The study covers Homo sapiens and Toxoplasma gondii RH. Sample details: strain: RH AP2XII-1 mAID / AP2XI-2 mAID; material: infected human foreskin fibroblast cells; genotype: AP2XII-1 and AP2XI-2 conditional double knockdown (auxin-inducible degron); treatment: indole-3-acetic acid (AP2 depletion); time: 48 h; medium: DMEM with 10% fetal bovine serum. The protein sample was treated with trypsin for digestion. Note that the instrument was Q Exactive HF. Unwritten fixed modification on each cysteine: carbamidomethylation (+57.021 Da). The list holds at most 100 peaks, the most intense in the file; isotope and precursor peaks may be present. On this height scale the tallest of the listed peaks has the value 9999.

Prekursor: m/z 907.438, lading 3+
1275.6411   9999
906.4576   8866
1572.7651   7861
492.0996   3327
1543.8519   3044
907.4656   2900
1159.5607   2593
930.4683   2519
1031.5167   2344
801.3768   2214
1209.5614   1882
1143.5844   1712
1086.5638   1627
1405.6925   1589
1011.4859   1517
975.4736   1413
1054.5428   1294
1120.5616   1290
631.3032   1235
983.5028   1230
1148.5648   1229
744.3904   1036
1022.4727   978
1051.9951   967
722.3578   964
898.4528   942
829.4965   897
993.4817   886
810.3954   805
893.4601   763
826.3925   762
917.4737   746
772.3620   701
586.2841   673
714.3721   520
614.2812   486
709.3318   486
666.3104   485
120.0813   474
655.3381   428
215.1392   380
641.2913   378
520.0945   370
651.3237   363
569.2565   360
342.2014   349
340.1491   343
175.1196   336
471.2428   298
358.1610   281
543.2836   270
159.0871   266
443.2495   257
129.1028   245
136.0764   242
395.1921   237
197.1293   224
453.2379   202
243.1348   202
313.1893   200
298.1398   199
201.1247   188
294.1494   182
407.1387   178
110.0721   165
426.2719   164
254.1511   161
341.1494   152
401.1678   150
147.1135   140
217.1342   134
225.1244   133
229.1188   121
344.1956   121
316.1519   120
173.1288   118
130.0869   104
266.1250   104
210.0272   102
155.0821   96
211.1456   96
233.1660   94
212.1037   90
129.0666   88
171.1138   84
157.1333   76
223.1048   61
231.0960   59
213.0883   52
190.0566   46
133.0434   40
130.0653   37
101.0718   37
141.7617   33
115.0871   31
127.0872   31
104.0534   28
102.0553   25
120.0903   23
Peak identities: 101.07 is imm(Q), 102.06 is a1, 110.07 is imm(H), 120.08 is imm(F), 175.12 is y1, 201.12 is ID-CO internal, 213.09 is ET-H2O internal, 215.14 is a2, 225.12 is b2-H2O, 229.12 is ID internal, 231.10 is ET internal, 243.13 is b2, 266.13 is HQ internal, 298.14 is PAE internal, 316.15 is y5^2, 340.15 is b3-H2O, 341.15 is b3-H2O 13C, 342.20 is IDL internal, 358.16 is b3, 395.19 is PAEP internal, 443.25 is a4, 453.24 is b4-H2O, 471.24 is b4, 614.28 is y5-NH3, 631.30 is y5, 744.39 is y6, 930.47 is y7, 993.48 is b8-H2O, 1011.49 is b8, 1031.52 is y8, 1052.00 is y17^2, 1148.56 is b9, 1275.64 is y10, 1572.77 is y13
Matches: {"EIDLFHQQHPAEPFTWIEETPR": 0.90}
PTMs: none
Cleavages seen: 12 of 21
Organism: Toxoplasma gondii
Observed mass: 2719.292 Da
Residues whose order the peaks leave open: E1-I2, H6-Q8, P10-E12, P13-F14, E18-P21